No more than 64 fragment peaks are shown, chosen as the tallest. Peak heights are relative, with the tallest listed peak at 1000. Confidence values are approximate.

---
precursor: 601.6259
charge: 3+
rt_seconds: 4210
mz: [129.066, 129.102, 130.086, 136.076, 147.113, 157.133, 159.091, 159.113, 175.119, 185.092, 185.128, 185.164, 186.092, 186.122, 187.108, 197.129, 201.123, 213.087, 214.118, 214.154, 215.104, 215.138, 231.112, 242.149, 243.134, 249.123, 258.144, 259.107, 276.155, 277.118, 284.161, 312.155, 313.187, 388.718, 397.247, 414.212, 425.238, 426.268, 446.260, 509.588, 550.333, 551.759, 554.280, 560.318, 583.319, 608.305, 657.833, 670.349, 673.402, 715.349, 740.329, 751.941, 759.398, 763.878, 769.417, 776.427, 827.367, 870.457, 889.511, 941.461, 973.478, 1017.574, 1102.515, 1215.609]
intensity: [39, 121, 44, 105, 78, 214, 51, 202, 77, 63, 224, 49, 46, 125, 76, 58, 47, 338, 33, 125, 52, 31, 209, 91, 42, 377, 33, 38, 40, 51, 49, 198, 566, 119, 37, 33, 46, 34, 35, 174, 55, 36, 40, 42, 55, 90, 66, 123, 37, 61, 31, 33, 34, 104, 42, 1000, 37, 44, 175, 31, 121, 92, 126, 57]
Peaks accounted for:
147.113,y1+
276.155,y2+
446.260,y4+
583.319,y5+
670.349,y6+
769.417,y7+
870.457,y8+
973.478,y9+
1102.515,y10+
551.759,y10++
1215.609,y11+
608.305,y11++
657.833,y12++
715.349,y13++
763.878,y14++
509.588,y14+++
277.118,b2+
129.102,y1-H2O+
130.086,y1-NH3+
258.144,y2-H2O+
259.107,b2-H2O+
249.123,a2+
312.155,PDV internal
425.238,PDVL internal
554.280,PDVLE internal
Leading candidate: EFPDVLECTVSHAVEK - 99%
Mods: none
Formula: C79H123N19O27S
Calculated monoisotopic mass: 1801.8557 Da
Precursor error: +0.1 ppm
Matched intensity: 32%
Bonds covered: 13 of 15
Taxon: Homo sapiens
Neutral mass: 1801.856 Da
Order not fixed by the main ion series: E1-F2, A13-V14
Likely also present: ALQIPEVYLR [z=2] - y1+ 175.119, b2+ 185.128, b3+ 313.187, b4+ 426.268, y4+ 550.333, y6+ 776.427, y7+ 889.511, y8+ 1017.574

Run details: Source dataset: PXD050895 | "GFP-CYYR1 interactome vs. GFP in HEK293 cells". The biological material was derived from Homo sapiens. Sample conditions: strain: HEK293; material: cell lysate; extract: GFP-Trap affinity pull-down. Proteins were proteolysed with trypsin. These are HCD spectra acquired on Q Exactive HF-X.